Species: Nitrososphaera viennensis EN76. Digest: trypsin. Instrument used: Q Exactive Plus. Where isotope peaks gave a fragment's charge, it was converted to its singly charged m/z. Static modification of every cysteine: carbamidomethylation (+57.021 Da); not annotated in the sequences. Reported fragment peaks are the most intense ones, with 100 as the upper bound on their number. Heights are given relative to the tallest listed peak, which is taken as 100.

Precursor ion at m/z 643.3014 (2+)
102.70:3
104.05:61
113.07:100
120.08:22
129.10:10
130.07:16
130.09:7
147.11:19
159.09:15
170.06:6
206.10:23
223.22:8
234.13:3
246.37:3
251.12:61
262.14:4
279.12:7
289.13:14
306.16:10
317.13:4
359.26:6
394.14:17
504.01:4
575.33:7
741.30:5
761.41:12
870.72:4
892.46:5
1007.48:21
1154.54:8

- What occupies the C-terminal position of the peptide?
  K, that is, lysine.

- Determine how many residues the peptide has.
  10 residues in total.

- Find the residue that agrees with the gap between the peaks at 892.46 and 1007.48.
  A difference of 115.02 is observed; it matches aspartate (D), residue mass 115.03.

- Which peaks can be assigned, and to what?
  y1 = 147.11 | y3 = 359.26 | y5 = 575.33 | y6 = 761.41 | y7 = 892.46 | y8 = 1007.48 | y9 = 1154.54 | b2 = 279.12 | b3 = 394.14 | y1-H2O = 129.10 | y1-NH3 = 130.09 | a2 = 251.12 | imm M = 104.05 | imm F = 120.08 | imm W = 159.09

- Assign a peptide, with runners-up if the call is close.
  MFDMWSEVLK (99%)

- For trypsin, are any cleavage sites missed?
  None.

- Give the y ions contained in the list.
  y1, y3, y5, y6, y7, y8 and y9.

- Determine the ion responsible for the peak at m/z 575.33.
  m/z 575.33 is due to y5, that is, the last 5 residues (SEVLK), charge 1+.